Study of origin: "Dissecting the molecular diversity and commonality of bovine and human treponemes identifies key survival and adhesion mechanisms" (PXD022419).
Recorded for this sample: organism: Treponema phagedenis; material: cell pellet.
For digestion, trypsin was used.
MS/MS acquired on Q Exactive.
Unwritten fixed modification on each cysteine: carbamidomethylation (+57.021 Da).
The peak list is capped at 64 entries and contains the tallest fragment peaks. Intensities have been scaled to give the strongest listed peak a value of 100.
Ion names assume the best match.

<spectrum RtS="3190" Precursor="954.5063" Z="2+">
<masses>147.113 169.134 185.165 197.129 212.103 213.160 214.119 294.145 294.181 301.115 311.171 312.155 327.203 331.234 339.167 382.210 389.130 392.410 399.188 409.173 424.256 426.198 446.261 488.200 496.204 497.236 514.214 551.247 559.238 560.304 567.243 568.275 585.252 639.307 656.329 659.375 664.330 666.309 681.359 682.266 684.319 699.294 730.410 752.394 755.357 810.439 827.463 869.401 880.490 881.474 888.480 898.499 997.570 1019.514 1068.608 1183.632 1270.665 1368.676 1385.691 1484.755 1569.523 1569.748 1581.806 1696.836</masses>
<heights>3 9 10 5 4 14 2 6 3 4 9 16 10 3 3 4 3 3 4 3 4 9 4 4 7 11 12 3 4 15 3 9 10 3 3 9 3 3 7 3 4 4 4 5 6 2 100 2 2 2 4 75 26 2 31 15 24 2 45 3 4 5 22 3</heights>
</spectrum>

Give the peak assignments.
y1 +K 147.11
y3 +AI 331.23
y4 +D 446.26
y5 +N 560.30
y6 +V 659.38
y7 +A 730.41
y8 +P 827.46
y9 +A 898.50
y10 +V 997.57
y11 +A 1068.61
y12 +D 1183.63
y13 +S 1270.67
y14 +D 1385.69
y15 +V 1484.76
y16 +P 1581.81
b2 +IV 213.16
b3 +N 327.20
b4 +P 424.26
y8-NH3 810.44
y9-H2O 880.49
y9-NH3 881.47
y14-NH3 1368.68
a2 185.17
internal PV-CO 169.13
internal PV 197.13
internal NP 212.10
internal VN 214.12
internal NDA 301.12
internal VNP 311.17
internal PVD 312.16
internal PAVN 382.21
internal DSDA 389.13
internal PVDS 399.19
internal NPVD 426.20
internal PAVND 497.24
internal PVDSD 514.21
internal PAVNDA 568.28
internal PVDSDA 585.25

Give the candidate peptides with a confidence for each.
- IVNPVDSDAVAPAVNDAIK | 0.99